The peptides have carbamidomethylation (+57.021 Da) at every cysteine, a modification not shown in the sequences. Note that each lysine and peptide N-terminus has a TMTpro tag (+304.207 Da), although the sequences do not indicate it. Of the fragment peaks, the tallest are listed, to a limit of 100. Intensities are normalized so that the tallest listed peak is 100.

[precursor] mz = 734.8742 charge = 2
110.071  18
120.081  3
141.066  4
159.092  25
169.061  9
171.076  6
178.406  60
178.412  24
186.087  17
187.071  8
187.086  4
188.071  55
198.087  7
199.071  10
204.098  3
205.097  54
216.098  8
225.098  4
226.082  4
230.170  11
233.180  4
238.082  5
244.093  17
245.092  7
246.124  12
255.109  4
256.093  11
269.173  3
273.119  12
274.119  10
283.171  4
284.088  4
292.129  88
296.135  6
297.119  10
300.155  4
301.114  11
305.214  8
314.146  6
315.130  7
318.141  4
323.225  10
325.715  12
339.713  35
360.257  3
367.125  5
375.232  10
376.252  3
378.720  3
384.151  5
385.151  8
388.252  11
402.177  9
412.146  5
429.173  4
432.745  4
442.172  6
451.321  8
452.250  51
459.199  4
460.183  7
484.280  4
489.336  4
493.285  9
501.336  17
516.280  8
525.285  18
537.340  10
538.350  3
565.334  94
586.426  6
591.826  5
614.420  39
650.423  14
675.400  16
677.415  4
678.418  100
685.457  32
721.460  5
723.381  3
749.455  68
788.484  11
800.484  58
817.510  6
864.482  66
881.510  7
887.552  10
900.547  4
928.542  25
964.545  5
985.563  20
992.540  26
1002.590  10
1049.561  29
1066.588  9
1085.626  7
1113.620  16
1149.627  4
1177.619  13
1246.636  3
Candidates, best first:
1) M[Oxidation]LLADQGQSW (prob. 99%)
Modified residues: oxidation on M1
Calculated mass: 1467.7353 Da
Source protein: Glutathione S-transferase P (GSTP1, P09211)
Location: 20-29
Order not shown by the fragments: none
Assignments:
* 205.097 = y1+
* 292.129 = y2+
* 452.250 = b1+
* 565.334 = b2+
* 678.418 = b3+
* 749.455 = b4+
* 864.482 = b5+
* 992.540 = b6+
* 1049.561 = b7+
* 1177.619 = b8+
* 187.086 = y1-H2O+
* 274.119 = y2-H2O+
* 402.177 = y3-H2O+
* 459.199 = y4-H2O+
* 460.183 = y4-NH3+
* 501.336 = b2-CH4SO+
* 614.420 = b3-CH4SO+
* 685.457 = b4-CH4SO+
* 800.484 = b5-CH4SO+
* 928.542 = b6-CH4SO+
* 985.563 = b7-CH4SO+
* 1113.620 = b8-CH4SO+
* 1246.636 = b9-H2O+
* 537.340 = a2+
* 650.423 = a3+
* 721.460 = a4+
* 964.545 = a6+
* 1149.627 = a8+
* 186.087 = int. QG
* 187.071 = int. AD
* 198.087 = int. QS-H2O
* 216.098 = int. QS
* 244.093 = int. DQ
* 255.109 = int. GQS-H2O
* 273.119 = int. GQS
* 300.155 = int. LAD
* 301.114 = int. DQG
* 314.146 = int. QGQ
* 315.130 = int. ADQ
* 429.173 = int. DQGQ
* 159.092 = imm W
* 305.214 = intact tag

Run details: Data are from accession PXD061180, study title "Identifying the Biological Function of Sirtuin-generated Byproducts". In terms of species, the sample is from Homo sapiens. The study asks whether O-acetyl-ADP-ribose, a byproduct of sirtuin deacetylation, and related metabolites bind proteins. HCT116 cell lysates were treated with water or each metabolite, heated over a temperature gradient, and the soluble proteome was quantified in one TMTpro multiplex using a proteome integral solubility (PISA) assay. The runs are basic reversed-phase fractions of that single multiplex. Proteolysis: trypsin. These are HCD spectra acquired on Orbitrap Fusion Lumos.